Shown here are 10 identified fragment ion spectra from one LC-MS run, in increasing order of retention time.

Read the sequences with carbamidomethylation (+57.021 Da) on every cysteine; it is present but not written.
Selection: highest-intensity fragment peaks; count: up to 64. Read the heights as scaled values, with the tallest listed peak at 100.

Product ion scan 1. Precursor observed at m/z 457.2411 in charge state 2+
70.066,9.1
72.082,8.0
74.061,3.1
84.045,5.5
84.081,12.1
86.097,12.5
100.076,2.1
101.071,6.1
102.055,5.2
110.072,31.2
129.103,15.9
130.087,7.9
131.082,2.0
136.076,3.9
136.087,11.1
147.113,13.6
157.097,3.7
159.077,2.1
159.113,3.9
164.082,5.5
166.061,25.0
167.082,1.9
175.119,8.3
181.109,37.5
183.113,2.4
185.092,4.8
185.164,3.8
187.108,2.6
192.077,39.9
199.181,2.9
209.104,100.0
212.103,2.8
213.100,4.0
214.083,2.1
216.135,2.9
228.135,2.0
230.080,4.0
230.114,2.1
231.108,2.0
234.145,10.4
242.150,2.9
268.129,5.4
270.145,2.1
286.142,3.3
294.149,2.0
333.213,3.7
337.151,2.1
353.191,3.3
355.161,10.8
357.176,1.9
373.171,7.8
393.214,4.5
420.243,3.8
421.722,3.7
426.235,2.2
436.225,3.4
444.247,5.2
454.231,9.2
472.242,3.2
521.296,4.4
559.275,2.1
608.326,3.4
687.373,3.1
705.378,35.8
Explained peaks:
y_1	147.113
y_2	234.145
y_3	333.213
y_4	420.243
y_5	521.296
y_6	608.326
y_7	705.378
y_7++	353.191
y_8++	421.722
b_2	209.104
y_1-H2O	129.103
y_1-NH3	130.087
y_2-H2O	216.135
y_7-H2O	687.373
a_2	181.109
internal PS-CO	157.097
internal SV-CO	159.113
internal PS-H2O	167.082
internal PS	185.092
internal SV	187.108
internal PST-H2O	268.129
internal PST	286.142
internal PSTS	373.171
internal PSTSV	472.242
internal PSTSVS	559.275
imm(P)	70.066
imm(V)	72.082
imm(T)	74.061
imm(K-NH3)	84.081
imm(H)	110.072
Possible sequences:
#1 AHPSTSVSK, probability 99%
Modifications: none; Error: +1.3 ppm; From protein: Receptor-type tyrosine-protein phosphatase (clr-1, H2KZM6)

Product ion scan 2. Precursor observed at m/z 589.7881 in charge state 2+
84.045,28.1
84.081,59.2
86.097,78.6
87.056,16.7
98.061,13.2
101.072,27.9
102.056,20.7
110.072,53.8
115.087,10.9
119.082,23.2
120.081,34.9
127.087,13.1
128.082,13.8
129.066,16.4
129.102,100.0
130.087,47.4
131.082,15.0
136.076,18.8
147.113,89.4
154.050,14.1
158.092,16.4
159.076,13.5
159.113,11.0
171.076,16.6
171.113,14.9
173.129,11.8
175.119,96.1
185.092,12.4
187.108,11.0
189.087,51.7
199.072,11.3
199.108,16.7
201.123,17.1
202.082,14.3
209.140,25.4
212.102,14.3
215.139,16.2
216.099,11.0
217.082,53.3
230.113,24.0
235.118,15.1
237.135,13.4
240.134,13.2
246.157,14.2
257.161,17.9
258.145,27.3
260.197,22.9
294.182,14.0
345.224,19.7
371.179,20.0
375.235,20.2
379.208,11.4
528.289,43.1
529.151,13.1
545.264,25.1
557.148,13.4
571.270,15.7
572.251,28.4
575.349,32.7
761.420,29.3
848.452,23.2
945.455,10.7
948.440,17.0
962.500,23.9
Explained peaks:
y_1	175.119
y_3	375.235
y_5	575.349
y_7	761.420
y_8	848.452
y_9	962.500
b_2	217.082
y_1-NH3	158.092
y_9-NH3	945.455
b_2-H2O	199.072
a_2	189.087
imm(E-H2O)	84.045
imm(N)	87.056
imm(E)	102.056
Possible sequences:
#1 SENSGETVVTR, probability 99%
Modifications: none; Error: +3.5 ppm; From protein: Amino acid transporter (aat-4, Q7YXH5)

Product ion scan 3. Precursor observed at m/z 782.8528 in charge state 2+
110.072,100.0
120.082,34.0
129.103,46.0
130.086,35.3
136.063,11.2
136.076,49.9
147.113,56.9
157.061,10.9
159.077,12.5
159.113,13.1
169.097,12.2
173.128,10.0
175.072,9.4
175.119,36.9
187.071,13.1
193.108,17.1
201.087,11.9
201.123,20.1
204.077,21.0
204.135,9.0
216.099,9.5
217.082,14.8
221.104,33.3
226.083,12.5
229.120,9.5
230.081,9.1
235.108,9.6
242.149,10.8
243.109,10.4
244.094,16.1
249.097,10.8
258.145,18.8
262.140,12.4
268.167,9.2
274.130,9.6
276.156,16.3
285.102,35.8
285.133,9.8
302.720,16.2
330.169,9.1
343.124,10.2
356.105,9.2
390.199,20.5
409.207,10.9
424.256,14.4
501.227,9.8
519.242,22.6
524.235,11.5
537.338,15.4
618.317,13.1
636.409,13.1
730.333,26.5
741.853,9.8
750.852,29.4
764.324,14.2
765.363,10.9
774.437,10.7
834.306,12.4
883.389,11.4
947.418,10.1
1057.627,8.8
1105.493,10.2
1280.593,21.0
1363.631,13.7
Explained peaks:
y_1	147.113
y_2	276.156
y_3	390.199
y_4	519.242
y_5	618.317
y_11	1280.593
b_2	285.102
b_7	834.306
y_1-H2O	129.103
y_1-NH3	130.086
y_2-H2O	258.145
y_4-H2O	501.227
y_12-CH4SO	1363.631
b_2-CH4SO	221.104
prec-CH4SO++	750.852
internal SEL	330.169
imm(H)	110.072
imm(F)	120.082
Possible sequences:
#1 HM(+15.99)AFDSELVENEK, probability 99%
Modifications: oxidation on M2; Error: +2.3 ppm; From protein: Spectrin beta chain (sma-1, G5EFW3)

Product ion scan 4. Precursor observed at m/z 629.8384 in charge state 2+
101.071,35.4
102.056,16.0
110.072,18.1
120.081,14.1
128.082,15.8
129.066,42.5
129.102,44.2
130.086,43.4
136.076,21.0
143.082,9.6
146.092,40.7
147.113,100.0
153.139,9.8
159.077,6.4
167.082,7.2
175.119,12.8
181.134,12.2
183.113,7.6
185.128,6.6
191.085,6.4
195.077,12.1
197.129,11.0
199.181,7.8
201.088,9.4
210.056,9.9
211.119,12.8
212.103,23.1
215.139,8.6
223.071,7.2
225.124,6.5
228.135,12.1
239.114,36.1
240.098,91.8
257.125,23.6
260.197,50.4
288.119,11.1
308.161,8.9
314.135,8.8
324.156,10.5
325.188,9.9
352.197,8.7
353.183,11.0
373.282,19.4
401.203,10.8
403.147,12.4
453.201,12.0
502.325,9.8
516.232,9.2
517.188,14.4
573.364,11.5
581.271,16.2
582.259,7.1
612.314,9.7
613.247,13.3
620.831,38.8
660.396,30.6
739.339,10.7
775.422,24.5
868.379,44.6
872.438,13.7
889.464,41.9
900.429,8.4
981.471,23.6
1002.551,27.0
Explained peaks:
y_1	147.113
y_2	260.197
y_3	373.282
y_4	502.325
y_5	573.364
y_6	660.396
y_7	775.422
y_8	889.464
y_9	1002.551
b_2	257.125
y_1-H2O	129.102
y_1-NH3	130.086
y_8-NH3	872.438
b_2-H2O	239.114
b_2-NH3	240.098
b_3-H2O	352.197
b_3-NH3	353.183
b_5-H2O	581.271
b_5-NH3	582.259
b_7-H2O	739.339
b_8-H2O	868.379
b_9-H2O	981.471
a_1	101.071
prec-H2O++	620.831
internal SA	159.077
internal AE	201.088
internal LN	228.135
internal SAE	288.119
internal SAEI	401.203
internal DSAE	403.147
imm(E)	102.056
Possible sequences:
#1 QQLNDSAEIIK, probability 99%
Modifications: none; Error: +4.6 ppm; From protein: Protein containing ALS2cr12 (ALS2CR12) signature (ddn-1, Q95Q93)

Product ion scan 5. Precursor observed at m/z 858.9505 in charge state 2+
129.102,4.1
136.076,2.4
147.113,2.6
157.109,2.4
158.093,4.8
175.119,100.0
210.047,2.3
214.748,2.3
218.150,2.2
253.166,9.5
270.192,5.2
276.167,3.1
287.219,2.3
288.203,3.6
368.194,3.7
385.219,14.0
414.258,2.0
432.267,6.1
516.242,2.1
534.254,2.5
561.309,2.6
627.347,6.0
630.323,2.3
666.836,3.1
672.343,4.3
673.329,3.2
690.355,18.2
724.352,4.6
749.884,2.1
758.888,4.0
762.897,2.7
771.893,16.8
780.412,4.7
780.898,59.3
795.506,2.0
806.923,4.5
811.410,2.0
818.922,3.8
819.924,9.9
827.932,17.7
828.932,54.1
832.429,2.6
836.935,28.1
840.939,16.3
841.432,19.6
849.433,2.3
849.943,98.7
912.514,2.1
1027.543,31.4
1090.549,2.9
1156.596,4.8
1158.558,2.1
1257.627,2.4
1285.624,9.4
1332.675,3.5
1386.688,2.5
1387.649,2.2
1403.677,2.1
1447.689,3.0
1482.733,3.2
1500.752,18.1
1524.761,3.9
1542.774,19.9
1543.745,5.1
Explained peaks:
y_1	175.119
y_3	432.267
y_4	561.309
y_5	690.355
y_9	1090.549
y_11	1332.675
y_11++	666.836
y_12	1447.689
y_12++	724.352
b_2	270.192
b_3	385.219
b_5	627.347
b_8	912.514
b_9	1027.543
b_10	1156.596
b_11	1285.624
b_12	1386.688
b_13	1542.774
b_13++	771.893
y_1-H2O	157.109
y_1-NH3	158.093
y_3-H2O	414.258
y_5-H2O	672.343
y_5-NH3	673.329
b_2-NH3	253.166
b_3-NH3	368.194
b_13-H2O	1524.761
a_11	1257.627
prec-H2O++	849.943
internal EETR	516.242
Possible sequences:
#1 IRDLETALDEETRR, probability 99%
Modifications: none; Error: +3.6 ppm; From protein: Paramyosin (unc-15, P10567)

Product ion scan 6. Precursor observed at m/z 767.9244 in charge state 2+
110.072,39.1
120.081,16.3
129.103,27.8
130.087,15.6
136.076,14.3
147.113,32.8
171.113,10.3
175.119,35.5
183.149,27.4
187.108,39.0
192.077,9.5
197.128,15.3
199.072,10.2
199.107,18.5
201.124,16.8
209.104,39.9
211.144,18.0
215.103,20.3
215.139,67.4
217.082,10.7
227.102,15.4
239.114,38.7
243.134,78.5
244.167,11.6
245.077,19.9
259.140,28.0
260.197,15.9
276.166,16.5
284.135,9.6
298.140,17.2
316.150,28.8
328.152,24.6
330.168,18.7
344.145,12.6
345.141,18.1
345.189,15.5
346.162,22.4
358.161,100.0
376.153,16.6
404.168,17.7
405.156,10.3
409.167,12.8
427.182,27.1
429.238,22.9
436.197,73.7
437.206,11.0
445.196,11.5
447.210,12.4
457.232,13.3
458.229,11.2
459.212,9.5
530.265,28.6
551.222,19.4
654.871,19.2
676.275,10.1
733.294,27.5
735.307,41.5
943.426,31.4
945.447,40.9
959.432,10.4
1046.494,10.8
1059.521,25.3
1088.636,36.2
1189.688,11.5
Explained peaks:
y_1	147.113
y_2	260.197
y_10	1088.636
y_11	1189.688
b_2	209.104
b_3	346.162
b_4	447.210
y_1-H2O	129.103
y_1-NH3	130.087
y_12-H2O++	654.871
b_3-H2O	328.152
internal PTFSP	530.265
imm(H)	110.072
imm(F)	120.081
Possible sequences:
#1 AHHTPTFSPTVVLK, probability 90%
Modifications: none; Error: +2.5 ppm; From protein: Splicing factor U2AF 35 kDa subunit (uaf-2, Q9U2U0)

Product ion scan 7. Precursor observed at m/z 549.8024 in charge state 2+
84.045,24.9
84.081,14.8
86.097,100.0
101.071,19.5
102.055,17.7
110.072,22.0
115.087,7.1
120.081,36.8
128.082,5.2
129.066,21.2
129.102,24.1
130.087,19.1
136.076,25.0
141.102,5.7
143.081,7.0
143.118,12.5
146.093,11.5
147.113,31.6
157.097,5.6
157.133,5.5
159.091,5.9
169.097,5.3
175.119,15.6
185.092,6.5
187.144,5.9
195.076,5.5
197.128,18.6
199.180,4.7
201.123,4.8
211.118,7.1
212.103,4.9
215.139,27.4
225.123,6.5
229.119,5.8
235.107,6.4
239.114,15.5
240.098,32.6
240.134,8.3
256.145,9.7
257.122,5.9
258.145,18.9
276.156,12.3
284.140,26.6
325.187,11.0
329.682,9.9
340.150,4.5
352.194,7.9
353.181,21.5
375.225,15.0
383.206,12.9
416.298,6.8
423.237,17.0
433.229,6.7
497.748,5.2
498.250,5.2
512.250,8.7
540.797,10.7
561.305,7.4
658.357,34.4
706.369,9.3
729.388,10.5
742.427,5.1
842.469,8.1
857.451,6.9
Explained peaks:
y_1	147.113
y_2	276.156
y_3	375.225
y_4	561.305
y_5	658.357
y_5++	329.682
y_6	729.388
y_7	842.469
b_2	257.122
y_1-H2O	129.102
y_1-NH3	130.087
y_2-H2O	258.145
b_2-H2O	239.114
b_2-NH3	240.098
b_3-H2O	352.194
b_3-NH3	353.181
b_4-H2O	423.237
b_6-H2O	706.369
a_1	101.071
prec-H2O++	540.797
internal AP-CO	141.102
internal AP	169.097
internal VE-CO	201.123
internal VE	229.119
internal PW-CO	256.145
internal PW	284.140
internal PWV	383.206
internal PWVE	512.250
imm(E-H2O)	84.045
imm(K-NH3)	84.081
imm(L/I)	86.097
imm(E)	102.055
imm(W)	159.091
Possible sequences:
#1 QQLAPWVEK, probability 99%
Modifications: none; Error: +3.0 ppm; From protein: Replication factor C subunit 2 (rfc-2, O44175)

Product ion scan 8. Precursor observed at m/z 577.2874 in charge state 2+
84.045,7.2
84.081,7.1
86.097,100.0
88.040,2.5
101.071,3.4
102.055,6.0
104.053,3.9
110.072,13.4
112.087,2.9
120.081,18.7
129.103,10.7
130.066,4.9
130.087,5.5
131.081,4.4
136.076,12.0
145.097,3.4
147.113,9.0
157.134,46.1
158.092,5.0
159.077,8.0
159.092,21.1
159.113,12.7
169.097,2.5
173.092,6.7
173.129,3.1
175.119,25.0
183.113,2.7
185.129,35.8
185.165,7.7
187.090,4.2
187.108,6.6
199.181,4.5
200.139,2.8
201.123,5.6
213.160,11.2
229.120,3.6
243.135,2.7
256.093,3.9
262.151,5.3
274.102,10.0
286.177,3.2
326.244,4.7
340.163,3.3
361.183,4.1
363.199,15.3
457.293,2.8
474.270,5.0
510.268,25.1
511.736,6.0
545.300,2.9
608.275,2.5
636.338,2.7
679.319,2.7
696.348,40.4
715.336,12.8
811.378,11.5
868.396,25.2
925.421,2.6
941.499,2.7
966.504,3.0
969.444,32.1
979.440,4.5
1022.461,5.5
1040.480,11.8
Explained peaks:
y_1	175.119
y_2	262.151
y_3	363.199
y_4	510.268
y_5	696.348
y_6	811.378
y_7	868.396
y_8	969.444
y_9	1040.480
b_2	185.129
b_3	286.177
y_1-NH3	158.092
y_5-NH3	679.319
y_5-NH3++	340.163
y_9-H2O	1022.461
y_9-H2O++	511.736
a_2	157.134
internal TG-CO	131.081
internal AT-CO	145.097
internal TG	159.077
internal AT	173.092
internal TGD-H2O	256.093
internal TGD	274.102
imm(L/I)	86.097
imm(D)	88.040
imm(R-NH3)	112.087
imm(F)	120.081
imm(W)	159.092
Possible sequences:
#1 LATGDWFTSR, probability 99%
Modifications: none; Error: +3.4 ppm; From protein: Probable serine/threonine-protein phosphatase PP2A regulatory subunit (paa-1, Q09543)

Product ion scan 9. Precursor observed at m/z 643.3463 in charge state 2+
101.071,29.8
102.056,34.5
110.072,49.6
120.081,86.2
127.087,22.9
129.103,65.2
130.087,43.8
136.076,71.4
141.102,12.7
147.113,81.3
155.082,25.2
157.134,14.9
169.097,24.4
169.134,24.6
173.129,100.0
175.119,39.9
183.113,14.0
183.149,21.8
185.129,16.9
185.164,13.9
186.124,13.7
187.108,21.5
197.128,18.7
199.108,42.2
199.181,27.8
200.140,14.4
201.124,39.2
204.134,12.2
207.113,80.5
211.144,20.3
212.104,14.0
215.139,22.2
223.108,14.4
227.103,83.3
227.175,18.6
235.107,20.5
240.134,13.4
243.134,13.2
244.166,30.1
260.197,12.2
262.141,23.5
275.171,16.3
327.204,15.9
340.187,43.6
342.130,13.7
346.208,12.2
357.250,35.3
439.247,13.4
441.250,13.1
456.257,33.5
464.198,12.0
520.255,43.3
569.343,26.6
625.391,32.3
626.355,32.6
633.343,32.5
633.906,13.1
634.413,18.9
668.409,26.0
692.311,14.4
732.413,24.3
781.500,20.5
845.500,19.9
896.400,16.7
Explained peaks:
y_1	175.119
y_4	520.255
y_5	633.343
y_6	732.413
y_7	845.500
y_4-CH4SO	456.257
y_5-CH4SO	569.343
y_6-CH4SO	668.409
y_7-CH4SO	781.500
a_2	187.108
imm(E)	102.056
Possible sequences:
#1 VDPELVLPTM(+15.99)R, probability 90%
Modifications: oxidation on M10; Error: +2.5 ppm; From protein: DNA topoisomerase (top-3b, H1UBJ9)

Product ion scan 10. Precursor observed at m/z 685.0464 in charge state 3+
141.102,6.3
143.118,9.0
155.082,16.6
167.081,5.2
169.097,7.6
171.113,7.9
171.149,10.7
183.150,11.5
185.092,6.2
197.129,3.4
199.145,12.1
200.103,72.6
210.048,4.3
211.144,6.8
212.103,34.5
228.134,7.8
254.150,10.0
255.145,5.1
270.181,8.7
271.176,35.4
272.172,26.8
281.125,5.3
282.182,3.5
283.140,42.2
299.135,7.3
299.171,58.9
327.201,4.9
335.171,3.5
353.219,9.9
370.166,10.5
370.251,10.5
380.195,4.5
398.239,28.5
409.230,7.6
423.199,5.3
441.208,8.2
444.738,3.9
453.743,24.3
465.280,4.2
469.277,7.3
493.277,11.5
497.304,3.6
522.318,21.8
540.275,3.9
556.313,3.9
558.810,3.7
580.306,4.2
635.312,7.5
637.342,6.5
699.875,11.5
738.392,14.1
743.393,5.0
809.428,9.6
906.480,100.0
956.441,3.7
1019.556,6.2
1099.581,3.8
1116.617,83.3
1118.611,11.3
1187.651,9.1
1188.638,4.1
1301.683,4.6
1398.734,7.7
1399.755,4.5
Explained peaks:
y_2	272.172
y_3	409.230
y_4	522.318
y_5	637.342
y_6	738.392
y_7	809.428
y_8	906.480
y_8++	453.743
y_9	1019.556
y_10	1116.617
y_10++	558.810
y_11	1187.651
y_12	1301.683
y_13	1398.734
y_13++	699.875
y_14++	743.393
b_3	200.103
b_4	299.171
b_5	398.239
b_6	497.304
y_2-NH3	255.145
y_8-H2O++	444.738
y_10-NH3	1099.581
b_16-NH3	1399.755
a_4	271.176
internal AP-CO	141.102
internal AV-CO	143.118
internal SP-H2O	167.081
internal AP	169.097
internal AV	171.113
internal VV-CO	171.149
internal PI-CO	183.150
internal SP	185.092
internal VV	199.145
internal PI	211.144
internal PN	212.103
internal AVV	270.181
internal SPN-H2O	281.125
internal API	282.182
internal PNA	283.140
internal SPN	299.135
internal PNAP	380.195
internal PNAPI	493.277
internal PATDLH	635.312
Possible sequences:
#1 GAAVVVASPNAPIPATDLHPR, probability 99%
Modifications: none; Error: +2.8 ppm; From protein: RNAi-Induced Longevity (ril-1, O17694)

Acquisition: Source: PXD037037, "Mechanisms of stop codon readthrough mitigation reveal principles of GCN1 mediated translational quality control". Species listed for the study: Caenorhabditis elegans and Homo sapiens. Digestion enzyme: trypsin. For these measurements the instrument was Q Exactive HF and fragmentation was done by HCD.